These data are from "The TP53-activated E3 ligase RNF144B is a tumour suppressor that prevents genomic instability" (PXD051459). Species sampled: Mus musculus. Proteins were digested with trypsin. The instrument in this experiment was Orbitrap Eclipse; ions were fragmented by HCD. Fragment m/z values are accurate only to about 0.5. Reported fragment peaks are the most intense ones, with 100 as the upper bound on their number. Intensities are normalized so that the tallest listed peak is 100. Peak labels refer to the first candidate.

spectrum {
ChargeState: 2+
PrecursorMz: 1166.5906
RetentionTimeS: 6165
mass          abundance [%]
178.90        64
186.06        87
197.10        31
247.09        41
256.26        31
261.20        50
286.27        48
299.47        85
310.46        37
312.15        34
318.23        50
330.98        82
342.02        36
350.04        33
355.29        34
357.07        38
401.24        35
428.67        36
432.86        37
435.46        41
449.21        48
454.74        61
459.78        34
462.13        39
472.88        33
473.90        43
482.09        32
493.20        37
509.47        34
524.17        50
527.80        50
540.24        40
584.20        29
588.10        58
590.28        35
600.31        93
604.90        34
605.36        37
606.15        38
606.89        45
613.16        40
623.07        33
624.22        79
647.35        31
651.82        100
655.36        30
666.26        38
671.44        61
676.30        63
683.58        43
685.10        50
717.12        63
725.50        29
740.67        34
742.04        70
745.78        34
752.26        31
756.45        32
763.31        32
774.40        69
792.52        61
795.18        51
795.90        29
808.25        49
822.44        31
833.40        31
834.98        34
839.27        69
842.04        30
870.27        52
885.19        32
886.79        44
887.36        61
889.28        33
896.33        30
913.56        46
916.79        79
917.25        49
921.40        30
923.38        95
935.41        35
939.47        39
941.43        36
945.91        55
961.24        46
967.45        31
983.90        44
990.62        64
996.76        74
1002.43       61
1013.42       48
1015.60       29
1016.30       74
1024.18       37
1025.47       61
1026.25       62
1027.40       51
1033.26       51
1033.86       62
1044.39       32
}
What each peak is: 584.20 y4, 671.44 y5 +S, 590.28 b5, 774.40 b7 +LA, 889.28 b8 +D, 1015.60 b10-H2O
Assignment: C(cam)DAGWLADGSVRYPISRPRR (90%)
Formula: C100H158N34O29S
Monoisotopic mass: 2331.1655 Da
Precursor mass error: +0.5 ppm
Share of listed intensity explained: 5%
Bonds covered: 5 of 19
From protein: Hyaluronan and proteoglycan link protein 1 (Hapln1, Q9QUP5)
Organism: Mus musculus
Neutral mass: 2331.167 Da
Order not fixed by the main ion series: C1-W5, L6-A7, G9-I15, R17-R20